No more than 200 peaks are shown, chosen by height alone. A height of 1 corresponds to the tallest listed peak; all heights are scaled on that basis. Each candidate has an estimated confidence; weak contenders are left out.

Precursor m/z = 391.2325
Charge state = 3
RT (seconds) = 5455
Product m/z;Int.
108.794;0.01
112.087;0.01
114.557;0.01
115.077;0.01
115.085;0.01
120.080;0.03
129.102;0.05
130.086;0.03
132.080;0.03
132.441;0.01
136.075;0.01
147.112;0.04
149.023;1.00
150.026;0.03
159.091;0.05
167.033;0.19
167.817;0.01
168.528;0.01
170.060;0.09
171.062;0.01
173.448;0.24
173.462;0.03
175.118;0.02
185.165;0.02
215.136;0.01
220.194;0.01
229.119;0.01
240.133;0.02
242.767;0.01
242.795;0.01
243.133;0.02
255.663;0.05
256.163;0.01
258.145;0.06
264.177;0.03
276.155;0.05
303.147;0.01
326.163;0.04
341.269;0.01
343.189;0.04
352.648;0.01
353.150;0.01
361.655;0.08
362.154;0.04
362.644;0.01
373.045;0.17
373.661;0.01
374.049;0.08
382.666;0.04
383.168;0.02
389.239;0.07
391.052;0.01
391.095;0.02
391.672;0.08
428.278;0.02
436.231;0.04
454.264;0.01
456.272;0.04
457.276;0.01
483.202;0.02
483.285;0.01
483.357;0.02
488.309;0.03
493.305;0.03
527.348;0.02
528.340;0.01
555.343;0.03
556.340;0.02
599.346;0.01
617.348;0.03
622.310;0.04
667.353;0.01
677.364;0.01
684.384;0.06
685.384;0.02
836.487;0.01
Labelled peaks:
mz,ion
112.087,immonium R-NH3
129.102,y1-H2O
130.086,y1-NH3
147.112,y1
159.091,immonium W
258.145,y2-H2O
276.155,y2
326.163,b2-NH3
343.189,b2
389.239,y3
428.278,a3
456.272,b3
457.276,b3 iso1
488.309,y4
493.305,y8 2+
527.348,a4
555.343,b4
599.346,y5-H2O
617.348,y5
667.353,b5-NH3
684.384,b5
685.384,b5 iso1
Peptide candidates: {"WRLVEVIEK": "99%"}
PTMs: none | Formula: C55H90N14O14 | Precursor error: -0.4 ppm | Share of listed intensity explained: 21% | Backbone bonds with an ion: 8 of 8 | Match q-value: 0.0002

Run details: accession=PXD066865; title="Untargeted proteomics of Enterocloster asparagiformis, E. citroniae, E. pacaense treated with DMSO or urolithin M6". Sample conditions: material: cell lysate; treatment: vehicle (DMSO); time: 4 h. Enzyme: trypsin. Spectra were acquired on Orbitrap Fusion.